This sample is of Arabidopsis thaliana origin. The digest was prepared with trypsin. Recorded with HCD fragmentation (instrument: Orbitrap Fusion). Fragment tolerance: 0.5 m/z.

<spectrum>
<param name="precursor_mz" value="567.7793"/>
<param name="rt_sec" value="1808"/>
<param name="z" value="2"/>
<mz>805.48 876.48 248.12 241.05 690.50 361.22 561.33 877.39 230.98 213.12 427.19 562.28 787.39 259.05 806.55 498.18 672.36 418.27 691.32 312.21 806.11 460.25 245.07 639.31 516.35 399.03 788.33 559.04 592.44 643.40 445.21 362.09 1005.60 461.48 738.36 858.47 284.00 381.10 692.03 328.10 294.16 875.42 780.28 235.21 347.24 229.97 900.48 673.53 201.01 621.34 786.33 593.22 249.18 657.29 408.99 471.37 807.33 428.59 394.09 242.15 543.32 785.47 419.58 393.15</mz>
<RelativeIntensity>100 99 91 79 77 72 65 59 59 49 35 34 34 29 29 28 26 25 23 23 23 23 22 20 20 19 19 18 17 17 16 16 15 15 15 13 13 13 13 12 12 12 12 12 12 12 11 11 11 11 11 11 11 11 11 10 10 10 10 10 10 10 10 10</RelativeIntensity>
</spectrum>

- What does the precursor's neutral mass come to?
  It is 1133.544 Da, since (m/z − 1.00728) × 2 gives that value.

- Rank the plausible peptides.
  EEADETVITK
Match probability: 99%
Alternative assignments: none in contention

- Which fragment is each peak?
  805.48 (y7+), 876.48 (y8+), 248.12 (y2+), 241.05 (b2-H2O+), 690.50 (y6+), 361.22 (y3+), 561.33 (y5+), 877.39 (y8+ iso1), 230.98 (a2+), 427.19 (b4-H2O+), 259.05 (b2+), 672.36 (y6-H2O+), 691.32 (y6+ iso1), 460.25 (y4+), 559.04 (precursor-H2O++), 445.21 (b4+), 362.09 (y3+ iso1), 1005.60 (y9+), 858.47 (y8-H2O+), 673.53 (y6-H2O+ iso1), 657.29 (b6-H2O+), 543.32 (y5-H2O+)

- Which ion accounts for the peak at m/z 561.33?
  For m/z 561.33, the assignment is y5+: the last 5 residues (TVITK), charge 1+.

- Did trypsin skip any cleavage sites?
  No missed cleavages.

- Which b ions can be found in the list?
  b2 and b4.

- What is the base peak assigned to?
  m/z 805.48 is identified as y7+, representing the last 7 residues (DETVITK), charge 1+.